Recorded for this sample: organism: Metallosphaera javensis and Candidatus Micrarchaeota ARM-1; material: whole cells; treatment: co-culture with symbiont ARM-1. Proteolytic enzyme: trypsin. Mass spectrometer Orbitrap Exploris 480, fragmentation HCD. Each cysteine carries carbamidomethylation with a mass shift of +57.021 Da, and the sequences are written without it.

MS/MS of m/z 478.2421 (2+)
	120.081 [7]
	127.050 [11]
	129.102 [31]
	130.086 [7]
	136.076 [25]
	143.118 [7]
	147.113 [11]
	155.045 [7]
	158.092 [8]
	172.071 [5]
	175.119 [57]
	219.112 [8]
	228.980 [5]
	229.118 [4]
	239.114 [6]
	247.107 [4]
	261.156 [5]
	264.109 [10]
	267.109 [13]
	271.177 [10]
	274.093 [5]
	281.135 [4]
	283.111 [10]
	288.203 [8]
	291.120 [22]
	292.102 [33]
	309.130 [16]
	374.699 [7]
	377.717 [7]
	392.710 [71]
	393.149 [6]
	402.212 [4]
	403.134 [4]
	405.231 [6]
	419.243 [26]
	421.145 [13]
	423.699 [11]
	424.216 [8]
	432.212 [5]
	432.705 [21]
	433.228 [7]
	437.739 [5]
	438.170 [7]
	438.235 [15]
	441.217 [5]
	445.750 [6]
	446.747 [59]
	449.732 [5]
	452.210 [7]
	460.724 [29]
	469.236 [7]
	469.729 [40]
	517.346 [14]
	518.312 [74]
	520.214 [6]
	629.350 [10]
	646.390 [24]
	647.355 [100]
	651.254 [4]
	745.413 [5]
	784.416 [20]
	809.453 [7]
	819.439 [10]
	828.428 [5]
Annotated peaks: {"175.12": "y1", "288.20": "y2", "419.24": "y3", "518.31": "y4", "647.36": "y5", "784.42": "y6", "392.71": "y6++", "449.73": "y7++", "172.07": "b2", "309.13": "b3", "438.17": "b4", "158.09": "y1-NH3", "271.18": "y2-NH3", "629.35": "y5-H2O", "441.22": "y7-NH3++", "155.05": "b2-NH3", "291.12": "b3-H2O", "292.10": "b3-NH3", "421.15": "b4-NH3", "520.21": "b5-NH3", "651.25": "b6-NH3", "281.14": "a3", "469.24": "parent-H2O++", "469.73": "parent-NH3++", "229.12": "internal EV", "239.11": "internal HE-CO", "267.11": "internal HE"}
Interpretation: GNHEVMLR (confident)
PTMs: none | Monoisotopic mass: 954.4705 Da | Precursor mass error: -0.9 ppm | Bond coverage: 7 of 7 | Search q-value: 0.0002 | Residues the ladder does not order: none